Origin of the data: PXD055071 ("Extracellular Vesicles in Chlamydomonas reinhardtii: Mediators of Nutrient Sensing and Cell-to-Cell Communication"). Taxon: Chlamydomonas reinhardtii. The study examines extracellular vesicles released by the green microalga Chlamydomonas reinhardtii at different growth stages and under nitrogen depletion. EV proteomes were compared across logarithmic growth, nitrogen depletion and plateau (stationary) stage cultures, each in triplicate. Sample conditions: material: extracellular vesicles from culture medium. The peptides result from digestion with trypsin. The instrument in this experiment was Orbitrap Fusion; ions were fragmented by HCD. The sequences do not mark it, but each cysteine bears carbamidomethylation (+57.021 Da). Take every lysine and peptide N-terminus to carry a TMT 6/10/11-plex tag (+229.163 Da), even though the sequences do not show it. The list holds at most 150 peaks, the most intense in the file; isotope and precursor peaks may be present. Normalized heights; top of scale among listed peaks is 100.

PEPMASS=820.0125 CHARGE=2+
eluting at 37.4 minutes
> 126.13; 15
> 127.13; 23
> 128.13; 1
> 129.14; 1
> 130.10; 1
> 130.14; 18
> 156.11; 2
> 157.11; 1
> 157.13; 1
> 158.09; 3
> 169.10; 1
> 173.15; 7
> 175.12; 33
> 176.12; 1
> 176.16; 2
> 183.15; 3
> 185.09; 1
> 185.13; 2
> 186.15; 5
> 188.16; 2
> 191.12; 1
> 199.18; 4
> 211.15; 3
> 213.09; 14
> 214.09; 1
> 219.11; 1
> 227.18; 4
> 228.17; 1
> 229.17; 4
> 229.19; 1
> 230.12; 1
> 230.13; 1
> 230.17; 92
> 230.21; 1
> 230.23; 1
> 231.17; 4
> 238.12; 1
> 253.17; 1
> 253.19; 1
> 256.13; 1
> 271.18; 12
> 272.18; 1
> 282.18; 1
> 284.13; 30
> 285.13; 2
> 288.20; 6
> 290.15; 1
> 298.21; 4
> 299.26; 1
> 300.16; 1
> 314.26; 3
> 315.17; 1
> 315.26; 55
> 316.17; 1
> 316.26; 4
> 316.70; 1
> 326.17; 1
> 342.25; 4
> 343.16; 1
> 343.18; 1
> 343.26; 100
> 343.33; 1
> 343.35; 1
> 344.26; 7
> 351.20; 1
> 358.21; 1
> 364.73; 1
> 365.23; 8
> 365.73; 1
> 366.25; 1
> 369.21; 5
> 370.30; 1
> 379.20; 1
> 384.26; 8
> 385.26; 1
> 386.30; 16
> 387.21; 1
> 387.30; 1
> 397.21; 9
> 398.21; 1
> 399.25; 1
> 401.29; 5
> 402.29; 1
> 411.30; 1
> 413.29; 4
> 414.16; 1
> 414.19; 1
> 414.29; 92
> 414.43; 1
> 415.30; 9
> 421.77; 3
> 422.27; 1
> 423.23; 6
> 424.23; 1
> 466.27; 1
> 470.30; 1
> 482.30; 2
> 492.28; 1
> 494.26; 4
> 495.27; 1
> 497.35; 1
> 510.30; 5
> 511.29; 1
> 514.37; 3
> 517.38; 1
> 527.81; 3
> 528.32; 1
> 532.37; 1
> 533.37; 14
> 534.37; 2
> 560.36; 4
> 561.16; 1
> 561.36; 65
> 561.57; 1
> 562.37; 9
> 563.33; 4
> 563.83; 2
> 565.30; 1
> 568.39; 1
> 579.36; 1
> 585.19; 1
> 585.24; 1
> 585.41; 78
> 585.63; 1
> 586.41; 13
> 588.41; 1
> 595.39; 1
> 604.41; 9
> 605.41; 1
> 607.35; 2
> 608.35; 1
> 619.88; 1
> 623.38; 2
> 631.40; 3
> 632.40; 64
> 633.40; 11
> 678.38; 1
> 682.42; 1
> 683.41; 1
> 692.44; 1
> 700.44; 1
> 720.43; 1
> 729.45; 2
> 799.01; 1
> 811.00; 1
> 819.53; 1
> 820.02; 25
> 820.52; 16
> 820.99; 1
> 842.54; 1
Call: LAFAPLPDALLIR
Confidence in the match: firm
PTMs: only the fixed ones
Chemical formula: C76[13C]4H132N17[15N]O18
Calculated mass: 1638.0072 Da
Mass error: +2.0 ppm
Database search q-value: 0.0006
Residues whose order the peaks leave open: none
Peaks accounted for: 175.12 [y1], 288.20 [y2], 401.29 [y3], 514.37 [y4], 585.41 [y5], 700.44 [y6], 399.25 [y7^2+], 343.26 [b1], 414.29 [b2], 561.36 [b3], 632.40 [b4], 729.45 [b5], 842.54 [b6], 157.11 [y1-18], 158.09 [y1-17], 271.18 [y2-17], 384.26 [y3-17], 497.35 [y4-17], 568.39 [y5-17], 682.42 [y6-18], 683.41 [y6-17], 315.26 [a1], 386.30 [a2], 533.37 [a3], 604.41 [a4], 811.00 [parent-18^2+], 820.02 [parent^2+], 157.13 [int. AL-28], 169.10 [int. AP], 183.15 [int. PL-28], 185.09 [int. PD-28], 185.13 [int. AL], 191.12 [int. AF-28], 199.18 [int. LL-28], 211.15 [int. PL], 213.09 [int. PD], 219.11 [int. AF], 227.18 [int. LL], 282.18 [int. APL], 284.13 [int. PDA], 290.15 [int. AFA], 298.21 [int. ALL], 300.16 [int. DAL], 326.17 [int. LPD], 397.21 [int. LPDA], 423.23 [int. PLPD], 494.26 [int. PLPDA], 510.30 [int. PDALL], 607.35 [int. PLPDAL], 623.38 [int. PDALLI], 230.17 [intact tag], 126.13 [reporter], 127.13 [reporter], 128.13 [reporter], 129.14 [reporter], 130.14 [reporter], 176.12 [y1 isotope], 214.09 [int. PD isotope], 231.17 [intact tag isotope], 272.18 [y2-17 isotope], 285.13 [int. PDA isotope], 316.26 [a1 isotope], 344.26 [b1 isotope], 385.26 [y3-17 isotope], 387.30 [a2 isotope], 398.21 [int. LPDA isotope], 402.29 [y3 isotope], 415.30 [b2 isotope], 424.23 [int. PLPD isotope], 495.27 [int. PLPDA isotope], 511.29 [int. PDALL isotope], 534.37 [a3 isotope], 562.37 [b3 isotope], 586.41 [y5 isotope], 605.41 [a4 isotope], 608.35 [int. PLPDAL isotope], 633.40 [b4 isotope], 820.52 [parent^2+ isotope]